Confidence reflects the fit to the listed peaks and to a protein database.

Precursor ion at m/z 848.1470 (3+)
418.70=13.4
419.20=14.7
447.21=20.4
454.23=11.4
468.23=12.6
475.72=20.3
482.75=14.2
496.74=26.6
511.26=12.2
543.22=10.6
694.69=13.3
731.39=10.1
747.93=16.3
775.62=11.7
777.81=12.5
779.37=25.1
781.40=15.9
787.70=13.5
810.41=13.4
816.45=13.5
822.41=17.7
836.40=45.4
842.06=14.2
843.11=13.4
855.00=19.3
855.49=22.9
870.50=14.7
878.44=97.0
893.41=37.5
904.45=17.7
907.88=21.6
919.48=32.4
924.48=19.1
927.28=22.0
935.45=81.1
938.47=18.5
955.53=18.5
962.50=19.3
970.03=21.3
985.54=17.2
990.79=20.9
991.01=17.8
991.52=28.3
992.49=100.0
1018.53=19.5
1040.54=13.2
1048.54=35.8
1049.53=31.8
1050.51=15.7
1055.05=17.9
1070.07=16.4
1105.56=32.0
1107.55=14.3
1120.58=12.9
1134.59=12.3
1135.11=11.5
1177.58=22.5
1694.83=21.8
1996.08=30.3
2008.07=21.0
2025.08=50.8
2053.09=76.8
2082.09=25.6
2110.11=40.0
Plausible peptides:
1) (+57.02)-FITAKEVSFGINVASLIFSKSVK: very low, 20%
2) FITAKE(+57.02)VSFGINVASLIFSKSVK: very low, 10%
3) something else: medium, 70%
Observed mass: 2541.419 Da
Fragment assignments, taking the likeliest candidate: 2053.09 y19; 924.48 b17(2+); 2082.09 b19; 1120.58 b10-17

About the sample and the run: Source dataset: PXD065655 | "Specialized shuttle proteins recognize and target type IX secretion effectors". The sample was sourced from Flavobacterium johnsoniae. Recorded for this sample: strain: CJ1827 (streptomycin-resistant derivative of ATCC 17061); material: cell lysate; medium: Casitone Yeast Extract (CYE); extract: anti-GFP co-immunoprecipitation after DSSO cross-linking. For digestion, trypsin was used. These spectra were measured on Q Exactive Plus. These are deconvoluted peaks, so an ion of higher charge, the precursor included, can appear at its 1+ m/z.